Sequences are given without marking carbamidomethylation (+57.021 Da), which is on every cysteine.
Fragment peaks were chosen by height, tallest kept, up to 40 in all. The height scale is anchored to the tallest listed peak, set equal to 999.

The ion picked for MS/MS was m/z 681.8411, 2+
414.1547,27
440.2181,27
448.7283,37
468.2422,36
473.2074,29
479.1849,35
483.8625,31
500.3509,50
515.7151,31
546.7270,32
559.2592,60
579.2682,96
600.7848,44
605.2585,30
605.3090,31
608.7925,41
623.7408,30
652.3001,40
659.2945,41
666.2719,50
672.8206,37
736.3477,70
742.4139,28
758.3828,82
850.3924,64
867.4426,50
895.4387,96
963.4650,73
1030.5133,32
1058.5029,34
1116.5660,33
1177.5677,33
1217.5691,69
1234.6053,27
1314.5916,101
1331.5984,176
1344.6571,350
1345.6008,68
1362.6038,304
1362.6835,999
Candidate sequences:
#1 KGDVLNMHYTGK, 0.99
PTMs: none
Elemental formula: C59H95N17O18S
Theoretical neutral mass: 1361.6762 Da
Intensity explained: 48%
Order not shown by the fragments: D3-V4, T10-G11
Interpreted peaks:
414.1547,27 = ?
440.2181,27 = ?
448.7283,37 = ?
468.2422,36 = y4
473.2074,29 = ?
479.1849,35 = ?
483.8625,31 = ?
500.3509,50 = ?
515.7151,31 = ?
546.7270,32 = ?
559.2592,60 = ?
579.2682,96 = ?
600.7848,44 = ?
605.2585,30 = ?
605.3090,31 = y5
608.7925,41 = b11++
623.7408,30 = ?
652.3001,40 = ?
659.2945,41 = ?
666.2719,50 = ?
672.8206,37 = ?
736.3477,70 = y6
742.4139,28 = ?
758.3828,82 = b7
850.3924,64 = y7
867.4426,50 = ?
895.4387,96 = b8
963.4650,73 = y8
1030.5133,32 = a9
1058.5029,34 = b9
1116.5660,33 = ?
1177.5677,33 = y10
1217.5691,69 = y11-NH3
1234.6053,27 = y11
1314.5916,101 = ?
1331.5984,176 = ?
1344.6571,350 = ?
1345.6008,68 = ?
1362.6038,304 = ?
1362.6835,999 = prec

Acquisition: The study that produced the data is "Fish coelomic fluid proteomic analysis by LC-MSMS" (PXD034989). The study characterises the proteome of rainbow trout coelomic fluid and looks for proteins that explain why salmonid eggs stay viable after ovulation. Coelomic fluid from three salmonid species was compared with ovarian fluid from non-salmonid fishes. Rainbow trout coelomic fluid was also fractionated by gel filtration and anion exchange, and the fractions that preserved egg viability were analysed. The enzyme used for digestion was trypsin. Recorded on timsTOF Pro.